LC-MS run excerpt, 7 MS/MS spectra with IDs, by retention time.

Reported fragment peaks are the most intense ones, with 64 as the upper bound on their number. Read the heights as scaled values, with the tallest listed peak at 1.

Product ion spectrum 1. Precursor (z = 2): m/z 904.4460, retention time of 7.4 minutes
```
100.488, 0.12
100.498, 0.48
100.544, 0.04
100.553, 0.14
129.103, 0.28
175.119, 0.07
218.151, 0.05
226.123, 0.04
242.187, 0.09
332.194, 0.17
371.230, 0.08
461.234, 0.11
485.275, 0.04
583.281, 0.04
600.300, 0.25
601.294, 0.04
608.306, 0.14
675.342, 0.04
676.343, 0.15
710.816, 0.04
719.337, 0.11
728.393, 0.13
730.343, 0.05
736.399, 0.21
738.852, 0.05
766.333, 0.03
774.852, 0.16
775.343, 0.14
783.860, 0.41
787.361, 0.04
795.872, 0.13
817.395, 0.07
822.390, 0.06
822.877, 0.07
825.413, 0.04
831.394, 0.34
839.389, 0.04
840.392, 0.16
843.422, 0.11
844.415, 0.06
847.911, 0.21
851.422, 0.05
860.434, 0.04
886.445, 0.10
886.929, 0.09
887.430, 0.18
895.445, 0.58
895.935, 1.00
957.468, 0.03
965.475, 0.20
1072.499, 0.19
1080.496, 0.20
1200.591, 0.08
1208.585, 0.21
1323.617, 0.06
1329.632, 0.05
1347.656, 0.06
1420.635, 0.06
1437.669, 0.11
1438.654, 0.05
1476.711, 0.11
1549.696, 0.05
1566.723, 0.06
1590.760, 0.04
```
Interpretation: LKENDKDNDKFENAK (prob. 99%)
Matched peaks: 129.103: y1-H2O, 218.151: y2, 242.187: b2, 332.194: y3, 371.230: b3, 461.234: y4, 485.275: b4, 583.281: b5-NH3, 600.300: b5, 608.306: y5, 710.816: y12-NH3++, 719.337: y12++, 728.393: b6, 730.343: b12-NH3++, 736.399: y6, 738.852: b12++, 774.852: y13-H2O++, 775.343: y13-NH3++, 783.860: y13++, 787.361: b13-NH3++, 795.872: b13++, 822.390: b14-H2O++, 822.877: b14-NH3++, 825.413: b7-H2O, 831.394: b14++, 839.389: y14-NH3++, 843.422: b7, 847.911: y14++, 851.422: y7, 895.445: precursor-H2O++, 895.935: precursor-NH3++, 957.468: b8, 965.475: y8, 1072.499: b9, 1080.496: y9, 1200.591: b10, 1208.585: y10, 1323.617: y11, 1329.632: b11-H2O, 1347.656: b11, 1420.635: y12-NH3, 1437.669: y12, 1476.711: b12, 1549.696: y13-NH3, 1566.723: y13, 1590.760: b13

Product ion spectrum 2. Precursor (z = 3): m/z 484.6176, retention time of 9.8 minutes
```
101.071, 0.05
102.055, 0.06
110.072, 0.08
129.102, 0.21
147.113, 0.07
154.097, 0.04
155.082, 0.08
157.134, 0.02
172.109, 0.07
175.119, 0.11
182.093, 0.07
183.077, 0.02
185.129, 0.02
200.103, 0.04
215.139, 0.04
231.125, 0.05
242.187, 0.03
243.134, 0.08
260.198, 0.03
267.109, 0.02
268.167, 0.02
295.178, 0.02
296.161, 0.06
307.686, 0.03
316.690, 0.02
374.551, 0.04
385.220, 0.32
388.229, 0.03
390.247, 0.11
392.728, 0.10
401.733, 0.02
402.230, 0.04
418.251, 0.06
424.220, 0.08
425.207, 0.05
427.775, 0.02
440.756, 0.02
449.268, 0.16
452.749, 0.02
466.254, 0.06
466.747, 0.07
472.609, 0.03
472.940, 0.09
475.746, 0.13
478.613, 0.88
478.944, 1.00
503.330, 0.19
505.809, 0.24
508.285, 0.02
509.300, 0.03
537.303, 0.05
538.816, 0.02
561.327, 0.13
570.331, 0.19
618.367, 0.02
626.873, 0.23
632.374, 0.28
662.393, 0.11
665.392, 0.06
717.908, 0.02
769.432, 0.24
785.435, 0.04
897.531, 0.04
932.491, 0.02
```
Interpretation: QALEIKHEISKR (prob. 99%)
Matched peaks: 101.071: a1, 102.055: imm E, 110.072: imm H, 157.134: int(AL-CO), 172.109: a2, 175.119: y1, 182.093: b2-H2O, 183.077: b2-NH3, 185.129: int(AL), 200.103: b2, 215.139: int(LE-CO), 242.187: int(IK), 243.134: int(LE), 267.109: int(HE), 295.178: b3-H2O, 296.161: b3-NH3, 307.686: y5-H2O++, 316.690: y5++, 385.220: y6++, 390.247: y3, 401.733: b7-H2O++, 418.251: y10+++, 424.220: b4-H2O, 425.207: b4-NH3, 440.756: y7-NH3++, 449.268: y7++, 466.254: b8-H2O++, 466.747: b8-NH3++, 478.613: precursor-H2O+++, 478.944: precursor-NH3+++, 503.330: y4, 505.809: y8++, 508.285: int(EIKH), 537.303: b5-H2O, 561.327: y9-H2O++, 570.331: y9++, 626.873: y10++, 632.374: y5, 662.393: y11++, 665.392: b6-H2O, 769.432: y6, 897.531: y7, 932.491: b8-NH3

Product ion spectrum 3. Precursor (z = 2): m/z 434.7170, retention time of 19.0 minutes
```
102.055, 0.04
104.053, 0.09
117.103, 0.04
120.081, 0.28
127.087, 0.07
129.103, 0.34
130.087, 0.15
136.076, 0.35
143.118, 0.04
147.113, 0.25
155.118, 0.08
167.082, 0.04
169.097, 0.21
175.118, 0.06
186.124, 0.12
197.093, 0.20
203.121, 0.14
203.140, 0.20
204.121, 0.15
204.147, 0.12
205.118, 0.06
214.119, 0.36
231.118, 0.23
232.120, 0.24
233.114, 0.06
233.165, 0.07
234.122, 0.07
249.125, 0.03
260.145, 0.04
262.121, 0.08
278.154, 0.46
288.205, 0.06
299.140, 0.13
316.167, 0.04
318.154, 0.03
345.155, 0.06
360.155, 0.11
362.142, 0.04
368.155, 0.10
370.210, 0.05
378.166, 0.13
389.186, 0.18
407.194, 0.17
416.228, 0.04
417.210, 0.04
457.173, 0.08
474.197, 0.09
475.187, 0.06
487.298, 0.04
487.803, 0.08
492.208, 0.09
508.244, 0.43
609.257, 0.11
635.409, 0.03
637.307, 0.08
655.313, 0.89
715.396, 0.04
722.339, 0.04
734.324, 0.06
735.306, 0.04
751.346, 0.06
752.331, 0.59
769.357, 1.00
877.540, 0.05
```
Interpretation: VNFTEMK (prob. 99%)
Matched peaks: 102.055: imm E, 104.053: imm M, 120.081: imm F, 129.103: y1-H2O, 130.087: y1-NH3, 147.113: y1, 186.124: a2, 197.093: b2-NH3, 214.119: b2, 234.122: int(NF-CO), 249.125: int(FT), 260.145: y2-H2O, 262.121: int(NF), 278.154: y2, 360.155: int(FTE-H2O), 362.142: int(TEM), 378.166: int(FTE), 389.186: y3-H2O, 407.194: y3, 492.208: int(NFTE), 508.244: y4, 637.307: y5-H2O, 655.313: y5, 751.346: y6-H2O, 752.331: y6-NH3, 769.357: y6

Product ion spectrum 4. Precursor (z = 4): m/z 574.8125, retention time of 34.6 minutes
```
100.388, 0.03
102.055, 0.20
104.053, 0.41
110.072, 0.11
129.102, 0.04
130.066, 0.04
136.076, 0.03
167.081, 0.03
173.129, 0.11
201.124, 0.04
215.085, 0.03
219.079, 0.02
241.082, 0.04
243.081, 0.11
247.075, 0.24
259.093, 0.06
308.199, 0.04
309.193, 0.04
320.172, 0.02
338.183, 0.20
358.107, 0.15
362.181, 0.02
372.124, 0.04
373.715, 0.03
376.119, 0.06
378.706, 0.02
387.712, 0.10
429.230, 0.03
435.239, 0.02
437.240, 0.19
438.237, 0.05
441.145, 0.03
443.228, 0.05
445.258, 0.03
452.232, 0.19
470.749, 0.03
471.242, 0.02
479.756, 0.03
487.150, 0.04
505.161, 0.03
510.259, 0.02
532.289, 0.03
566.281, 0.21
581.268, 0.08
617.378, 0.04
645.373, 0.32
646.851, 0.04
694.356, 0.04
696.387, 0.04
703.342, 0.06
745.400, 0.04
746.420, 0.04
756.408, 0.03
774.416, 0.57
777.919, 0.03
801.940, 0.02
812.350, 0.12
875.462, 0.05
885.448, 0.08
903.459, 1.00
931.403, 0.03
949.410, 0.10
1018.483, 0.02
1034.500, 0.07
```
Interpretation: IKELEEYVLRDTLLENYR (prob. 90%)
Matched peaks: 102.055: imm E, 136.076: imm Y, 320.172: y2-H2O, 338.183: y2, 581.268: y4, 646.851: y10++, 694.356: y5, 696.387: y11++, 745.400: b12++, 777.919: y12++, 801.940: b13++

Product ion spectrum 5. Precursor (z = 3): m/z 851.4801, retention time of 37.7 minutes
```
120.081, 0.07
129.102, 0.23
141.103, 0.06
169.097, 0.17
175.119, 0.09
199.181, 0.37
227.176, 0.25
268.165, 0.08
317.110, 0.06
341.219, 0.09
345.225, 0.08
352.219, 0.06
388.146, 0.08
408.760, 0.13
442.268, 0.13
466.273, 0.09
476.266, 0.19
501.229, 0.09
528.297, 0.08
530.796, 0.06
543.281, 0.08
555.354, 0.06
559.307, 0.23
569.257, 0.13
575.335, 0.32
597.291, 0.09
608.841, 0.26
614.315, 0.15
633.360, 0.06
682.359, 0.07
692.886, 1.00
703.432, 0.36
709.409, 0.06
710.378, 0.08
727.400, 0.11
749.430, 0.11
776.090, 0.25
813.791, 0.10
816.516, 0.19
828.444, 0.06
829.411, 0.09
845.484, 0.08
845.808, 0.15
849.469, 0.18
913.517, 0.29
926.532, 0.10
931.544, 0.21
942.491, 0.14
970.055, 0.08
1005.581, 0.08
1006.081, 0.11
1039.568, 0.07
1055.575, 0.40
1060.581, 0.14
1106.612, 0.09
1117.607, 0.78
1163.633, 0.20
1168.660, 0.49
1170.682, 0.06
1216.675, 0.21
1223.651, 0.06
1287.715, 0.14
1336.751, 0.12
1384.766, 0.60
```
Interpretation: LLNSDALKAEIPAVGEDIKVMGLR (prob. 99%)
Matched peaks: 141.103: int(PA-CO), 169.097: int(PA), 175.119: y1, 199.181: a2, 227.176: b2, 268.165: int(PAV), 317.110: int(NSD), 341.219: b3, 345.225: y3, 352.219: y6++, 388.146: int(NSDA), 408.760: y7++, 442.268: int(LKAE), 466.273: y8++, 476.266: y4, 528.297: b10++, 530.796: y9++, 543.281: b5, 559.307: y10++, 569.257: int(PAVGED), 575.335: y5, 597.291: b6-NH3, 608.841: y11++, 614.315: b6, 633.360: b12++, 692.886: y13++, 703.432: y6, 709.409: b14-H2O++, 710.378: b7-NH3, 727.400: b7, 749.430: y14++, 776.090: y22+++, 816.516: y7, 845.808: precursor-NH3+++, 849.469: y16++, 913.517: y17++, 926.532: b9, 931.544: y8, 970.055: y18++, 1005.581: y19++, 1006.081: y19++ isotope, 1055.575: b10, 1060.581: y9, 1106.612: y21++, 1117.607: y10, 1163.633: y22++, 1168.660: b11, 1216.675: y11, 1287.715: y12, 1336.751: b13, 1384.766: y13

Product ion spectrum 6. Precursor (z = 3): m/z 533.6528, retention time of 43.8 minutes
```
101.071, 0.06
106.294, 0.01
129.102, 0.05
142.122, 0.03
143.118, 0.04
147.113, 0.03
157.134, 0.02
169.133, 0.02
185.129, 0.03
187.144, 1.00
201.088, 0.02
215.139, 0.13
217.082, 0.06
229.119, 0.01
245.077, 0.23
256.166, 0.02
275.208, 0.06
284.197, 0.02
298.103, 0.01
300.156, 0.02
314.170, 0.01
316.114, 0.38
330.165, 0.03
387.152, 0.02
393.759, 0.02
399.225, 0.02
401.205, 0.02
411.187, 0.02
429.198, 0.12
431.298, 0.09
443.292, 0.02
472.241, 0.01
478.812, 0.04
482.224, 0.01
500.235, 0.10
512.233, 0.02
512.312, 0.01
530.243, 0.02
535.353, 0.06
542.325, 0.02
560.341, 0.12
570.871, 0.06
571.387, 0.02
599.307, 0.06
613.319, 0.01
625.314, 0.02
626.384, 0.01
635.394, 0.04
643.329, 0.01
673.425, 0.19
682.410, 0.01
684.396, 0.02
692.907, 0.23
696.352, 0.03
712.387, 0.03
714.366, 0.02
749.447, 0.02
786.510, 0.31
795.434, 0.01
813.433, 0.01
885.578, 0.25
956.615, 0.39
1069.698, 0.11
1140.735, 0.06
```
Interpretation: TIDEALAVLLEGVKK (prob. 99%)
Matched peaks: 129.102: y1-H2O, 147.113: y1, 157.134: int(AL-CO), 185.129: int(AL), 187.144: a2, 201.088: int(EA), 215.139: b2, 217.082: int(DE-CO), 229.119: int(ID), 245.077: int(DE), 256.166: int(ALA), 275.208: y2, 284.197: int(LAV), 298.103: int(DEA-H2O), 300.156: int(LEG), 314.170: int(EAL), 316.114: int(DEA), 330.165: b3, 393.759: y7++, 399.225: int(LEGV), 429.198: int(IDEA), 431.298: y4, 443.292: y8++, 478.812: y9++, 512.233: b5-H2O, 530.243: b5, 535.353: y10++, 542.325: y5-H2O, 560.341: y5, 570.871: y11++, 625.314: b6-H2O, 626.384: y12-H2O++, 635.394: y12++, 643.329: b6, 673.425: y6, 684.396: y13-NH3++, 692.907: y13++, 696.352: b7-H2O, 714.366: b7, 749.447: y14++, 786.510: y7, 813.433: b8, 885.578: y8, 956.615: y9, 1069.698: y10, 1140.735: y11

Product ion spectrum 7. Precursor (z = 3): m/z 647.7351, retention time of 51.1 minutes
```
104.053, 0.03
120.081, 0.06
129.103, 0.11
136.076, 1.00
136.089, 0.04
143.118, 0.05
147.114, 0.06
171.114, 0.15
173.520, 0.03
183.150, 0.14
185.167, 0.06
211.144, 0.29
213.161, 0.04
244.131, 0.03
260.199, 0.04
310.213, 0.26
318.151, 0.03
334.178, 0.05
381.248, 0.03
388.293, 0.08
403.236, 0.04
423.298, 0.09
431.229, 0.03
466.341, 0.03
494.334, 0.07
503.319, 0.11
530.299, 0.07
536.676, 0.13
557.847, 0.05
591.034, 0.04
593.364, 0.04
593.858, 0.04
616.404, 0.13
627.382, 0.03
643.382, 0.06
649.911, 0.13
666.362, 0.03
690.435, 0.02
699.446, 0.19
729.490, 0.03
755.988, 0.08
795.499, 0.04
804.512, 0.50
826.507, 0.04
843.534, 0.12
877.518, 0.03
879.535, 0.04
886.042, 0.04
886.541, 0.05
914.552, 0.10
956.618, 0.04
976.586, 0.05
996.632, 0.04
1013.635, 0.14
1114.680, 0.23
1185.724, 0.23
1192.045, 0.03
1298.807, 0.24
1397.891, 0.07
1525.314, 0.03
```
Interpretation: IGYPLVLATGLNIIDKIK (prob. 99%)
Matched peaks: 129.103: y1-H2O, 136.076: imm Y, 143.118: a2, 147.114: y1, 171.114: b2, 183.150: int(PL-CO), 185.167: int(LV-CO), 211.144: int(PL), 213.161: int(LV), 244.131: int(DK), 260.199: y2, 310.213: int(PLV), 334.178: b3, 388.293: y3, 403.236: a4, 423.298: int(PLVL), 431.229: b4, 494.334: int(PLVLA), 503.319: y4, 536.676: y15+++, 557.847: y10++, 591.034: y16+++, 593.364: y11++, 616.404: y5, 643.382: b6, 649.911: y12++, 690.435: y13-H2O++, 699.446: y13++, 729.490: y6, 755.988: y14++, 795.499: y15-H2O++, 804.512: y15++, 826.507: y7-NH3, 843.534: y7, 886.042: y16++, 886.541: y16++ isotope, 914.552: y17++, 956.618: y8, 1013.635: y9, 1114.680: y10, 1185.724: y11, 1298.807: y12, 1397.891: y13

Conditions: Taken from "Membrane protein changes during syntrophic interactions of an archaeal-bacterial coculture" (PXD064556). Species listed for the study: Nitratidesulfovibrio vulgaris str. Hildenborough and Methanococcus maripaludis S2. Protease for the digest: trypsin. Recorded with HCD fragmentation (instrument: Orbitrap Exploris 480).